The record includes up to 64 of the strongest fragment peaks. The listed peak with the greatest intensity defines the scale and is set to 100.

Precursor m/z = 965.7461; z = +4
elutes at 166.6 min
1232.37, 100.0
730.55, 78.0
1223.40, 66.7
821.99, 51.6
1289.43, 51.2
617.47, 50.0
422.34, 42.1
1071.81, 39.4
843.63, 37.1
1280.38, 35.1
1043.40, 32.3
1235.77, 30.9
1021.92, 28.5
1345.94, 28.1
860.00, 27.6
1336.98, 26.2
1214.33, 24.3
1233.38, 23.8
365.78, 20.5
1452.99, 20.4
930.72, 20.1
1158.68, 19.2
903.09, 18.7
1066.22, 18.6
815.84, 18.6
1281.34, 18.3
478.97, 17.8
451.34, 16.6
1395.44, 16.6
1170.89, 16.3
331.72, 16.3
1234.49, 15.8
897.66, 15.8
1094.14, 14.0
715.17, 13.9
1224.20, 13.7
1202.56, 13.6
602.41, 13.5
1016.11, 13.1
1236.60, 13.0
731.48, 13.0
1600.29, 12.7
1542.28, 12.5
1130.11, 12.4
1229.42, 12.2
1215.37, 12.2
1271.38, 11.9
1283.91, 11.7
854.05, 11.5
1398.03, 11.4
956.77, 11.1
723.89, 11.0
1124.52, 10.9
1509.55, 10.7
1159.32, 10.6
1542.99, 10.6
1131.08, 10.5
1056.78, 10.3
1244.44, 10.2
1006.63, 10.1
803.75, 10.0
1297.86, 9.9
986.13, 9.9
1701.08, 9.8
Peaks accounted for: 331.72 -> y5++, 723.89 -> y12++, 903.09 -> y15++, 602.41 -> y15+++, 1232.37 -> y21++, 821.99 -> y21+++, 1289.43 -> y22++, 860.00 -> y22+++, 1345.94 -> y23++, 1395.44 -> y24++, 930.72 -> y24+++, 1452.99 -> y25++, 1509.55 -> y26++, 1006.63 -> y26+++, 617.47 -> b3+, 730.55 -> b4+, 843.63 -> b5+, 422.34 -> b5++, 956.77 -> b6+, 1071.81 -> b7+, 1170.89 -> b8+, 1283.91 -> b9+, 1398.03 -> b10+, 1542.28 -> b25++, 1600.29 -> b26++, 1701.08 -> b28++, 1016.11 -> y17-H2O++, 731.48 -> b4+ isotope
Candidates:
#1 [TMTpro]-ALQLILDVLNPETSEDENDRVVVTDDSDERR (very high)
Modified residues: a TMTpro tag on the N-terminus; Chemical formula: C155[13C]7H268N44[15N]2O62; Calculated monoisotopic mass: 3858.9408 Da; Mass error: +3.8 ppm; Share of listed intensity explained: 54%; Backbone bonds with an ion: 13 of 30; From protein: Myb-binding protein 1A (MYBBP1A, Q9BQG0); Position in protein: 685-715; Measured neutral mass: 3858.955 Da; Residues whose order the peaks leave open: A1-Q3, P11-D16, E17-D19, R20-D25, S27-D28, E29-R31

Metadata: Sampled organism(s): Homo sapiens. Recorded for this sample: strain: Ramos; material: cells. The digestion used trypsin. Fragmentation was carried out by CID. Fragment m/z values are accurate only to about 0.5.